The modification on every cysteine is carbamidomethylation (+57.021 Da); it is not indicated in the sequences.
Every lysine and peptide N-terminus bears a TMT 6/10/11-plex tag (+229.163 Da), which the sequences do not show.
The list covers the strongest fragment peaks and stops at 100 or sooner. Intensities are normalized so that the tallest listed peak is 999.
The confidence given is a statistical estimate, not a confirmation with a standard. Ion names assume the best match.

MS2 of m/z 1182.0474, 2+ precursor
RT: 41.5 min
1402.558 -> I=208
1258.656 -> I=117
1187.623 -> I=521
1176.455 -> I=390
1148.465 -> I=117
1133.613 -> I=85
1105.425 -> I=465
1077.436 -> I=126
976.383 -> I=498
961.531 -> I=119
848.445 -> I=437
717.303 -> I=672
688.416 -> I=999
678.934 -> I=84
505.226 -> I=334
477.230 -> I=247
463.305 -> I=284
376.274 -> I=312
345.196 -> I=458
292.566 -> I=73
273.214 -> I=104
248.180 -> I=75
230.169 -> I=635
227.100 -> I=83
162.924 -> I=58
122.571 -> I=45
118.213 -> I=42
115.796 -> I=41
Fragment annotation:
* 376.274 = y1
* 463.305 = y2
* 688.416 = y4
* 848.445 = y5
* 961.531 = y6
* 1187.623 = y8
* 1258.656 = y9
* 345.196 = b1
* 505.226 = b2
* 717.303 = b4
* 976.383 = b7
* 1105.425 = b8
* 1176.455 = b9
* 1402.558 = b11
* 477.230 = a2
* 1077.436 = a8
* 1148.465 = a9
* 227.100 = int(PE)
* 230.169 = intact tag
Suggested sequence: DCPDGSDEAPEICPQSK
P(correct): 0.99
Modifications: only the fixed ones; Error: -0.9 ppm; Explained intensity: 92%; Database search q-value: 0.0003; Precursor neutral mass: 2362.080 Da

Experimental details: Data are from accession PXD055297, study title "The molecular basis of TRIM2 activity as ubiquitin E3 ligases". The study covers Homo sapiens and Mus musculus. Recorded for this sample: method: TMT isobaric labelling, high pH reversed-phase fractionation, nanoLC-MS/MS DDA; fraction: fraction 3. The proteins underwent trypsin digestion. Dissociation method: HCD.